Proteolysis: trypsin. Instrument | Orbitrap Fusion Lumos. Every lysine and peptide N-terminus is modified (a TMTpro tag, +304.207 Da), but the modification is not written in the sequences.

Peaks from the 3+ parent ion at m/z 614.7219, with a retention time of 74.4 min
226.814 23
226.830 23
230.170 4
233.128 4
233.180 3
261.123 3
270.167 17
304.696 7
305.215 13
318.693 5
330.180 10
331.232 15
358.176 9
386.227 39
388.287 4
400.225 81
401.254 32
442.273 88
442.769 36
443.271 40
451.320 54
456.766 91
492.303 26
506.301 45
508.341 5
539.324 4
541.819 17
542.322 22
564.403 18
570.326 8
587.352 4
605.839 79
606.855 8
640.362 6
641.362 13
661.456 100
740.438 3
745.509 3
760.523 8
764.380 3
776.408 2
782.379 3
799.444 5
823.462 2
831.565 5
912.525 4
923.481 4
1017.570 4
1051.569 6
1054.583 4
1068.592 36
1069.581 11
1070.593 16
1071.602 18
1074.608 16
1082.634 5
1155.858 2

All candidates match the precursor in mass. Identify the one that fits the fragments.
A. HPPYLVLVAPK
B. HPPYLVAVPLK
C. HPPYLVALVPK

Option B.

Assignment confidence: confident, 99%
Ion assignments:
- 233.128: int(PY-CO)
- 261.123: int(PY)
- 270.167: b2^2
- 305.215: cleaved tag
- 318.693: b3^2
- 331.232: y3^2
- 358.176: int(PPY)
- 400.225: b4^2
- 442.273: b1
- 451.320: y1
- 456.766: b5^2
- 506.301: b6^2
- 539.324: b2
- 541.819: b7^2
- 542.322: b7^2+i
- 564.403: y2
- 570.326: int(PPYLV)
- 641.362: int(PPYLVA)
- 661.456: y3
- 760.523: y4
- 799.444: b4
- 831.565: y5
- 912.525: b5
- 1082.634: b7